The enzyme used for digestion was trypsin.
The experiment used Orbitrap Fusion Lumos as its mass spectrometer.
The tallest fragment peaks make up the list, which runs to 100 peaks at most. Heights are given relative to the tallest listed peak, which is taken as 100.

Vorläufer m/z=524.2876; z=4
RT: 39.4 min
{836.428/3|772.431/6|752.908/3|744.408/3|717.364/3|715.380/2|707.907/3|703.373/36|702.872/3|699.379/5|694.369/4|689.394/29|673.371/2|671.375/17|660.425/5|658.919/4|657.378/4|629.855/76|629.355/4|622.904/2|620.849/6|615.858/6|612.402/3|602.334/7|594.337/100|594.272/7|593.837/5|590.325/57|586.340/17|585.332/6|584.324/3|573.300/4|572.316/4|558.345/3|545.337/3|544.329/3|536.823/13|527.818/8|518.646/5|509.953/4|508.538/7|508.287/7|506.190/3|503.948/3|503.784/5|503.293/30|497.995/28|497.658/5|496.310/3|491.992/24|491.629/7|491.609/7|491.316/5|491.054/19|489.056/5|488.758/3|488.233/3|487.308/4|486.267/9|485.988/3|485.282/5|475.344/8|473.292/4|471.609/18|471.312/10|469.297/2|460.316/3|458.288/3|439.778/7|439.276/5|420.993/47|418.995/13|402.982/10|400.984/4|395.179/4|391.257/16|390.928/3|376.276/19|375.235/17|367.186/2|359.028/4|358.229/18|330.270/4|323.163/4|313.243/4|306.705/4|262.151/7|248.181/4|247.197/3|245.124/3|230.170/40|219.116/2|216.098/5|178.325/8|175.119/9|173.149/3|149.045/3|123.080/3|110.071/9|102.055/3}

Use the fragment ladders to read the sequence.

The precursor at m/z 524.2876, charge 4+, has a neutral mass of 2093.121 Da.

y series from the C-terminal end, starting value H2O + H+ (19.018):
y1 175.119: +156.101 = R
y2 262.151: +87.032 = S
y3 375.235: +113.084 = L/I
y4 503.293: +128.058 = Q
y5 590.325: +87.032 = S
y6 689.394: +99.069 = V
y7 836.428: +147.034 = M(+15.99)
Last y ion to MH+: 1257.70 = unidentified residues

b fragments, read from the N-terminus, starting with one proton (1.007):
b1 358.229: +357.222 = Q with the terminal +229.16
b2 471.312: +113.083 = L/I
b3 586.340: +115.028 = D
b4 715.380: +129.040 = E

The complement of y 836.428 lies 543.33 from b 715.380: a gap, perhaps K(+229.16) + W

What the steps support is [TMT6plex]-QLDE[543.33]M[Oxidation]VSQLSR; they leave the rest open. Mass does not tell L from I, so L stands for either.

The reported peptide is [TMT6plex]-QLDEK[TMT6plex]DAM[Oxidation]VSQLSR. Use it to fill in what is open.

- K[TMT6plex]DA: calculated 543.322, observed 543.33
Its calculated mass is 2093.119 Da, and the precursor gives 2093.121.

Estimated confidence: 0.99
What each peak is: E immonium = 102.06 | y1 = 175.12 | internal SQ = 216.10 | whole tag = 230.17 | y2-NH3 = 245.12 | y2 = 262.15 | b1 = 358.23 | y3 = 375.24 | internal EK[TMT6plex]-H2O = 469.30 | b2 = 471.31 | internal K[TMT6plex]D = 473.29 | y4-H2O = 485.28 | y4-NH3 = 486.27 | internal EK[TMT6plex] = 487.31 | y4 = 503.29 | precursor-CH4SO 4+ = 508.29 | precursor-CH4SO 4+ iso1 = 508.54 | b5-H2O 2+ = 527.82 | b5 2+ = 536.82 | internal K[TMT6plex]DA = 544.33 | a3 = 558.35 | y5-H2O = 572.32 | y5-NH3 = 573.30 | internal DEK[TMT6plex]-H2O = 584.32 | b6-H2O 2+ = 585.33 | b3 = 586.34 | y5 = 590.33 | b6 2+ = 594.34 | internal DEK[TMT6plex] = 602.33 | b7-H2O 2+ = 620.85 | b7 2+ = 629.86 | internal EK[TMT6plex]DA = 673.37 | y6 = 689.39 | b8-H2O 2+ = 694.37 | b8 2+ = 703.37 | b4 = 715.38 | internal DEK[TMT6plex]D = 717.36 | b9 2+ = 752.91 | y7-CH4SO = 772.43 | y7 = 836.43